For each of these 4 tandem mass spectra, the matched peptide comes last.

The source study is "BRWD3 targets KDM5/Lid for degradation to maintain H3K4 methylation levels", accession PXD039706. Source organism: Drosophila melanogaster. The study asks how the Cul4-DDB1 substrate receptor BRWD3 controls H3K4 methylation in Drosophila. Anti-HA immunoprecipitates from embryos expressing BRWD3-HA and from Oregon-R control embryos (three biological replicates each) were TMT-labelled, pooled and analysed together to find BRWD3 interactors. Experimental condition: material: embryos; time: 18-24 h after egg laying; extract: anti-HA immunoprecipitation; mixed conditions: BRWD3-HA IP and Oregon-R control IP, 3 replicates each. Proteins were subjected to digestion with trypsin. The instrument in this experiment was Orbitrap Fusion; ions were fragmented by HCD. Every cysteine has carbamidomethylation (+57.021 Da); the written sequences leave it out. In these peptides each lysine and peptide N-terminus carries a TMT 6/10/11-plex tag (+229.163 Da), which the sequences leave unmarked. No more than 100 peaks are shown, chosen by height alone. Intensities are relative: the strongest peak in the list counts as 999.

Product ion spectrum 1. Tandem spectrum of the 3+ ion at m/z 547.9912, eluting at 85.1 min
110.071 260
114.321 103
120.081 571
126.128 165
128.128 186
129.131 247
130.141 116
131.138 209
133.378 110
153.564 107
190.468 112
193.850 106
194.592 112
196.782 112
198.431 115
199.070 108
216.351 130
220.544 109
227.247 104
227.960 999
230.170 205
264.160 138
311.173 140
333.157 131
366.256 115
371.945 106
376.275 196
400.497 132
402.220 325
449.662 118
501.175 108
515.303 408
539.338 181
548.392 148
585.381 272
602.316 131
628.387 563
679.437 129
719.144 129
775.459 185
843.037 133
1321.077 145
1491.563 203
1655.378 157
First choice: GDLLFLTNYK - 99%
Stretches of unproven order: G1-D2, L6-N8
Fragment assignments: 376.275 is y1+, 539.338 is y2+, 402.220 is b2+, 515.303 is b3+, 628.387 is b4+, 775.459 is b5+, 120.081 is imm F, 230.170 is cleaved tag, 126.128 is reporter ion, 128.128 is reporter ion, 129.131 is reporter ion, 130.141 is reporter ion, 131.138 is reporter ion

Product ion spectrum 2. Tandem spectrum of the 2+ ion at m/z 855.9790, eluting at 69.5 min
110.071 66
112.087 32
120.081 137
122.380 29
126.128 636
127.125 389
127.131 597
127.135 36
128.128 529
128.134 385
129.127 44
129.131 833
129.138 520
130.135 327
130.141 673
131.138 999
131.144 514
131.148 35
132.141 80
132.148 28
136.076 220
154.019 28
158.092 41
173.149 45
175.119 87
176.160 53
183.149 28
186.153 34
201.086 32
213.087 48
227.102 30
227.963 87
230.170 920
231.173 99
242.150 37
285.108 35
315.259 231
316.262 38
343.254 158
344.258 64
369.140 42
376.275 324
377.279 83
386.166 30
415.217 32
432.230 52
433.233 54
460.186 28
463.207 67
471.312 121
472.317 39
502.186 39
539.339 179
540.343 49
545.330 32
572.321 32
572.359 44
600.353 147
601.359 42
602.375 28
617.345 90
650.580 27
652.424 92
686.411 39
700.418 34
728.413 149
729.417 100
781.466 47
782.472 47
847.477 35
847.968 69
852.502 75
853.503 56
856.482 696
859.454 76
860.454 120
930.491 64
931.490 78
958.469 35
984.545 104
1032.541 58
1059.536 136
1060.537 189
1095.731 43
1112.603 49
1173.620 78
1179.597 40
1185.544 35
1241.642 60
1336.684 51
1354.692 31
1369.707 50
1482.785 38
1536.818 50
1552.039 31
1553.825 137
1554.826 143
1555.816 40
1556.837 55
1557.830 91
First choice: IQEQMAEIYK - 99%
Stretches of unproven order: none
Fragment assignments: 376.275 is y1+, 539.339 is y2+, 652.424 is y3+, 781.466 is y4+, 852.502 is y5+, 343.254 is b1+, 471.312 is b2+, 600.353 is b3+, 728.413 is b4+, 859.454 is b5+, 930.491 is b6+, 1059.536 is b7+, 315.259 is a1+, 572.359 is a3+, 700.418 is a4+, 386.166 is QEQ internal, 460.186 is EQMA internal, 136.076 is imm Y, 230.170 is cleaved tag, 126.128 is reporter ion, 127.125 is reporter ion, 127.131 is reporter ion, 127.135 is reporter ion, 128.128 is reporter ion, 128.134 is reporter ion, 129.127 is reporter ion, 129.131 is reporter ion, 129.138 is reporter ion, 130.135 is reporter ion, 130.141 is reporter ion, 131.138 is reporter ion, 131.144 is reporter ion, 131.148 is reporter ion, 132.141 is reporter ion iso1, 132.148 is reporter ion iso1, 231.173 is cleaved tag iso1, 316.262 is a1+ iso1, 344.258 is b1+ iso1, 377.279 is y1+ iso1, 472.317 is b2+ iso1, 540.343 is y2+ iso1, 601.359 is b3+ iso1, 729.417 is b4+ iso1, 782.472 is y4+ iso1, 853.503 is y5+ iso1

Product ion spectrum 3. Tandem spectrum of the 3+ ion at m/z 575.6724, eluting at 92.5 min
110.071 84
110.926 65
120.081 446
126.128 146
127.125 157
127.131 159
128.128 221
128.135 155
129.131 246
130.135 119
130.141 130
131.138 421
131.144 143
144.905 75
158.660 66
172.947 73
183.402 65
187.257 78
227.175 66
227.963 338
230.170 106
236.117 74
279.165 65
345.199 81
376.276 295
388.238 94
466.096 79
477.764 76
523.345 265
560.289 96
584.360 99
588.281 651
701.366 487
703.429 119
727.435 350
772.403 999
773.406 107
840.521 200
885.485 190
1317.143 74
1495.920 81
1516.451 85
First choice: DNEIAIIGFFK - 99%
Stretches of unproven order: N2-E3, G8-F9
Fragment assignments: 376.276 is y1+, 523.345 is y2+, 727.435 is y4+, 840.521 is y5+, 345.199 is b1+, 588.281 is b3+, 701.366 is b4+, 772.403 is b5+, 885.485 is b6+, 560.289 is a3+, 227.175 is II internal, 120.081 is imm F, 230.170 is cleaved tag, 126.128 is reporter ion, 127.125 is reporter ion, 127.131 is reporter ion, 128.128 is reporter ion, 128.135 is reporter ion, 129.131 is reporter ion, 130.135 is reporter ion, 130.141 is reporter ion, 131.138 is reporter ion, 131.144 is reporter ion, 773.406 is b5+ iso1

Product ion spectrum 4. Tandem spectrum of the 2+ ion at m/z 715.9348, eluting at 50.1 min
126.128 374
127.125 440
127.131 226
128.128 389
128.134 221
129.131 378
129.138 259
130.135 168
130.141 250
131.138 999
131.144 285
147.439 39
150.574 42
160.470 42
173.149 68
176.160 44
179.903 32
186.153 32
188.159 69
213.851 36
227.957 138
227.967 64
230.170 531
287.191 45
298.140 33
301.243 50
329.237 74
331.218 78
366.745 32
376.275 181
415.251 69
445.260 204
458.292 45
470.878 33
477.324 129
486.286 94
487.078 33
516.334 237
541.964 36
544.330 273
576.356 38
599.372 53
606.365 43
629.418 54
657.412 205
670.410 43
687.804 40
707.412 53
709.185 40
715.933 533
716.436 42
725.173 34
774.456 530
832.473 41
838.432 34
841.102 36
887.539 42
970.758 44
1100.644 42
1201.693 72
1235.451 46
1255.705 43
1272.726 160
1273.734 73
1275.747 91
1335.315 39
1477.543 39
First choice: TNVIPAETK - 99%
Stretches of unproven order: P5-A6
Fragment assignments: 376.275 is y1+, 477.324 is y2+, 606.365 is y3+, 774.456 is y5+, 887.539 is y6+, 1100.644 is y8+, 331.218 is b1+, 445.260 is b2+, 544.330 is b3+, 657.412 is b4+, 516.334 is a3+, 629.418 is a4+, 715.933 is precursor++, 298.140 is PAE internal, 230.170 is cleaved tag, 126.128 is reporter ion, 127.125 is reporter ion, 127.131 is reporter ion, 128.128 is reporter ion, 128.134 is reporter ion, 129.131 is reporter ion, 129.138 is reporter ion, 130.135 is reporter ion, 130.141 is reporter ion, 131.138 is reporter ion, 131.144 is reporter ion, 716.436 is precursor++ iso1